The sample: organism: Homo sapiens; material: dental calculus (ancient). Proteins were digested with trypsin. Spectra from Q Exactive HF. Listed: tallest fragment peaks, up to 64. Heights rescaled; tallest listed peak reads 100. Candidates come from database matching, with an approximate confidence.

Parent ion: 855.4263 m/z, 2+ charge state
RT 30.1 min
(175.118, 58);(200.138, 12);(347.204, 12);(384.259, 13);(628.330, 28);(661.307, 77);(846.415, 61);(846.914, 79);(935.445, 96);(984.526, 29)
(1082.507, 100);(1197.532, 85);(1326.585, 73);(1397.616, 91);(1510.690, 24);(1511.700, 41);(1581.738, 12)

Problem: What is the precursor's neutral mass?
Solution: In daltons, 1708.838, from (m/z − 1.00728) × 2.

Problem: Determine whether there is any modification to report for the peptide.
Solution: No, none.

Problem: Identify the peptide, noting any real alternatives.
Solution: KALAEDFGTETAEATR (prob. 99%)

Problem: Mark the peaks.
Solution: 175.118 -> y1, 347.204 -> y3, 935.445 -> y9, 1082.507 -> y10, 1197.532 -> y11, 1326.585 -> y12, 1397.616 -> y13, 1510.690 -> y14, 1581.738 -> y15, 200.138 -> b2, 384.259 -> b4, 628.330 -> b6, 846.415 -> parent-H2O^2, 846.914 -> parent-NH3^2, 1511.700 -> y14 iso1

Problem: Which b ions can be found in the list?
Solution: b2, b4 and b6.